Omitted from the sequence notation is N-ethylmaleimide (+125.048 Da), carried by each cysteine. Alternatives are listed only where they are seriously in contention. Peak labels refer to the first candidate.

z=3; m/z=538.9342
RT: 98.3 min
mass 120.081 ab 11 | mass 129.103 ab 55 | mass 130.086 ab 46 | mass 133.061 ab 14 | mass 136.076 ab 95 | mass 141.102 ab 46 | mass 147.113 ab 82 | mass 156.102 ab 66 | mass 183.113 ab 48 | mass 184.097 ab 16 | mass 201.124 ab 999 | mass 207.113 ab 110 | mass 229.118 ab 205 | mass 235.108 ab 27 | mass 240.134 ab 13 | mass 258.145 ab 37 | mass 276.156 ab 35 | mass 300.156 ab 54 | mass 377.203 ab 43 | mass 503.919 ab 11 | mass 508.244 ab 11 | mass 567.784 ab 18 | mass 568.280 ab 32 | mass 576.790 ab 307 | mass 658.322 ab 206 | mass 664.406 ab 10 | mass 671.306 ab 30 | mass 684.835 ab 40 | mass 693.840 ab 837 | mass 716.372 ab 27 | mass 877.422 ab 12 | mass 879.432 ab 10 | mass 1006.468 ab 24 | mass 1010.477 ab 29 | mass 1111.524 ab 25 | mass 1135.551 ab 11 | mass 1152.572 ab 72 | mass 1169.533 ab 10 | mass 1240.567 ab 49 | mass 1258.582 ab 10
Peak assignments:
- y1-H2O, 129.103
- y1-NH3, 130.086
- imm Y, 136.076
- y1, 147.113
- a2, 201.124
- internal-AY-CO, 207.113
- b2, 229.118
- internal-AY, 235.108
- y2-H2O, 258.145
- y2, 276.156
- b3, 300.156
- y3, 377.203
- y4, 508.244
- y9-H2O(2+), 567.784
- y9-NH3(2+), 568.280
- y9(2+), 576.790
- y10(2+), 658.322
- y5, 671.306
- y11-H2O(2+), 684.835
- y11(2+), 693.840
- y9-NH3, 1135.551
- y9, 1152.572
Plausible peptides: {"DIAYPLRDYMTEK": "99%"}
Chemical formula: C72H111N17O23S; Share of listed intensity explained: 89%; Backbone bonds with an ion: 8 of 12; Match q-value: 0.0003; Order not shown by the fragments: D1-I2, P5-D8

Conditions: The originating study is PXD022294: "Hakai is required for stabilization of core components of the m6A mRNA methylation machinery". organism=Drosophila melanogaster. The sample: strain: S2R+; material: cells; silac mix: Hakai knockdown (heavy) vs lacZ control knockdown (light), forward. The sample was digested using trypsin. Setup: Q Exactive Plus, HCD.